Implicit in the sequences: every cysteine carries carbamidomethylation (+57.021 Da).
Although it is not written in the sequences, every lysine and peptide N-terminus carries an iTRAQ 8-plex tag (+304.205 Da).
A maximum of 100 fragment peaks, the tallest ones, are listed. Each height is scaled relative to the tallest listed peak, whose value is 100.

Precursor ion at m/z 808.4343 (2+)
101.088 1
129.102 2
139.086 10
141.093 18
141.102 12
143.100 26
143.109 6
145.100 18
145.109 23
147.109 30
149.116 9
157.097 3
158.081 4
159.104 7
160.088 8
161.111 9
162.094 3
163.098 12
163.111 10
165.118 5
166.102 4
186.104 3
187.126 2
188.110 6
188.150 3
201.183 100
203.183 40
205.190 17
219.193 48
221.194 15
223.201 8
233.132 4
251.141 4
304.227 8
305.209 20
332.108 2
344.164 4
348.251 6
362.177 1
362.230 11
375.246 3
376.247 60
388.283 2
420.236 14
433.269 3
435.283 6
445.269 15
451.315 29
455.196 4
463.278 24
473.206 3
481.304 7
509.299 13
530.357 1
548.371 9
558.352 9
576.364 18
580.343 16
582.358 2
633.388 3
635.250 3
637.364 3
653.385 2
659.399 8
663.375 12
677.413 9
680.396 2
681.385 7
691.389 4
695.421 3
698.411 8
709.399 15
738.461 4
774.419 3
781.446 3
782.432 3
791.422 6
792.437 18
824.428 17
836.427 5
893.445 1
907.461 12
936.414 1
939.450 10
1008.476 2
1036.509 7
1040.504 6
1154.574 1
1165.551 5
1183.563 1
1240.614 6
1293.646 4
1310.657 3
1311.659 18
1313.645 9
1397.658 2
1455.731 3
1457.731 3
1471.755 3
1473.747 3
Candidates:
* ASLTN(deam)DEEK - 0.99
Modifications: deamidation on N5
Elemental formula: C54[13C]14H114N16[15N]2O26
Theoretical neutral mass: 1614.8562 Da
Precursor mass error: -1.3 ppm
Bonds covered: 8 of 8
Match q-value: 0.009
From protein: Chaperonin GroEL (groEL2, B0JMZ9)
Protein positions: 431-439
Precursor neutral mass: 1614.854 Da
Order not shown by the fragments: none
Marked peaks: b1 376.247; y1 451.315; b2 463.278; tag ion 305.209; b3 576.364; b5 792.437; y4 824.428; y3 709.399; b2-H2O 445.269; b6 907.461; y5 939.450; b3-H2O 558.352; a3 548.371; b4 677.413; b4-H2O 659.399; b7 1036.509; a1 348.251; y6 1040.504; a2 435.283; y8 1240.614; b8 1165.551; y3-H2O 691.389; b5-H2O 774.419; TN(deam)D internal 332.108

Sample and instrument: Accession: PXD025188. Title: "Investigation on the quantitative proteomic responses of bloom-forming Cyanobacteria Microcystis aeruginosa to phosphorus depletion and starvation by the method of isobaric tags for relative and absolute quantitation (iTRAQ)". Sample from Microcystis aeruginosa. Recorded for this sample: strain: FACHB-905; material: cells; medium: BG-11 with varied phosphorus; time: 7 days; mixed conditions: phosphorus 5.4 mg/L (2 replicates), 0.054 mg/L (3 replicates), 0 mg/L (3 replicates); fraction: SCX fraction 7. The digestion used trypsin. Spectra were recorded on Q Exactive HF using HCD fragmentation.